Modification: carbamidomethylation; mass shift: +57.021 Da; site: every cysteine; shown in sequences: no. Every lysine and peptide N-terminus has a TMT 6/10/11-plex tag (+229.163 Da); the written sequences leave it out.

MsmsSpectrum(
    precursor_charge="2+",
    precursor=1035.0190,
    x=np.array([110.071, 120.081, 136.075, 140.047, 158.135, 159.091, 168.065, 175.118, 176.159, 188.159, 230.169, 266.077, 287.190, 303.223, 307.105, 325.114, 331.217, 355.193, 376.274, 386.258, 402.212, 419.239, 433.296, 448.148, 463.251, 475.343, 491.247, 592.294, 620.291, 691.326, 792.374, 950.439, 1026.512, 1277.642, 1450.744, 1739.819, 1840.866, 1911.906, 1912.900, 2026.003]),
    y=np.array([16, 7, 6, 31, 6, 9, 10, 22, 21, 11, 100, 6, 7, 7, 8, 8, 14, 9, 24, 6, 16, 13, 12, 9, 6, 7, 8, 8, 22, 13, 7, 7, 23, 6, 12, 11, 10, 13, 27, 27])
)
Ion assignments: 120.081 F immonium, 159.091 W immonium, 175.118 y1, 230.169 intact tag, 303.223 a1, 331.217 b1, 402.212 y3-NH3, 419.239 y3, 463.251 a2, 491.247 b2, 592.294 a3, 620.291 b3, 691.326 b4, 792.374 b5, 950.439 b7, 1026.512 precursor-NH3^2
Top hit: TCEATGTWSVVQTPFR
Assignment confidence: very strong, 99%
Elemental formula: C88[13C]4H142N23[15N]O28S
Error: -0.8 ppm
Share of listed intensity explained: 48%
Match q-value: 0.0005
Protein's organism: Nematostella vectensis
Precursor neutral mass: 2068.023 Da
Order taken from the database: G6-T7, W8-T13, P14-F15

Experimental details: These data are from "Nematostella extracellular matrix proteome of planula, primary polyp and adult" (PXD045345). This sample is of Nematostella vectensis origin. Sample details: material: decellularized mesoglea (extracellular matrix). Digestion protease: trypsin. Note that the instrument was Q Exactive.